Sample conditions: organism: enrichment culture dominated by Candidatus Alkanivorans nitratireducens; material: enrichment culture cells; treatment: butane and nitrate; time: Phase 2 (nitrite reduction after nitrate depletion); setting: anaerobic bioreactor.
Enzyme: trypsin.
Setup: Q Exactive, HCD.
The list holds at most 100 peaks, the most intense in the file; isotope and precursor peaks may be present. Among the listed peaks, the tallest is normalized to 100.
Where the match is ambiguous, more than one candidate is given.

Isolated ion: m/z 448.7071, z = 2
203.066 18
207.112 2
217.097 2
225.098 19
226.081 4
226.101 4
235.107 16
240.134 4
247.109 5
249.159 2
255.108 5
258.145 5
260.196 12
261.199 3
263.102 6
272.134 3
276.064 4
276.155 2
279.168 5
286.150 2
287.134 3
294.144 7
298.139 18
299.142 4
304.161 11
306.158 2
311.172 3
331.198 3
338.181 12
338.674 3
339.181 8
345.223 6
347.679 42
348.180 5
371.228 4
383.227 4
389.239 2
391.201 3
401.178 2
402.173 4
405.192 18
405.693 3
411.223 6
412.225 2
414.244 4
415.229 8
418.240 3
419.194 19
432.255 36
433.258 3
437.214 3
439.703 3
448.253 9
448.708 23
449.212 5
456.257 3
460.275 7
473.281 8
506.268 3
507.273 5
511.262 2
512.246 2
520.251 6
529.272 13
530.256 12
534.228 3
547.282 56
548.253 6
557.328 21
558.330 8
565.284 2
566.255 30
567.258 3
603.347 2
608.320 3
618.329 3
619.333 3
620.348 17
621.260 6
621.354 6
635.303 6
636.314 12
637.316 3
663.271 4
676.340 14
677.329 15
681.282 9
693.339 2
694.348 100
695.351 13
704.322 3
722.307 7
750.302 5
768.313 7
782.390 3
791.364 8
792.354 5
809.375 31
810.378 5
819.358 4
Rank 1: SDFDREK
Match probability: 99%
Mods: none
Molecular formula: C37H57N11O15
Monoisotopic mass: 895.4036 Da
Intensity explained: 55%
Backbone bonds with an ion: 6 of 6
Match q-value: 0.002
Measured neutral mass: 895.400 Da
Termini: one end was not made by the enzyme
Order not shown by the fragments: none
Assigned peaks: 694.348: y5; 547.282: y4; 347.679: y5++; 432.255: y3; 809.375: y6; 448.708: prec++; 405.192: y6++; 203.066: b2; 235.107: internal DF-CO; 677.329: y5-NH3; 676.340: y5-H2O; 695.351: y5 isotope; 529.272: y4-H2O; 530.256: y4-NH3; 791.364: y6-H2O; 415.229: y3-NH3; 722.307: a6; 621.260: b5; 263.102: internal DF; 348.180: y5++ isotope; 792.354: y6-NH3; 258.145: y2-H2O; 750.302: b6; 810.378: y6 isotope; 449.212: prec++ isotope; 414.244: y3-H2O; 439.703: prec-H2O++; 433.258: y3 isotope; 338.674: y5-H2O++; 534.228: internal DFDR; 405.693: y6++ isotope; 272.134: internal DR; 276.155: y2; 286.150: internal RE; 401.178: internal DRE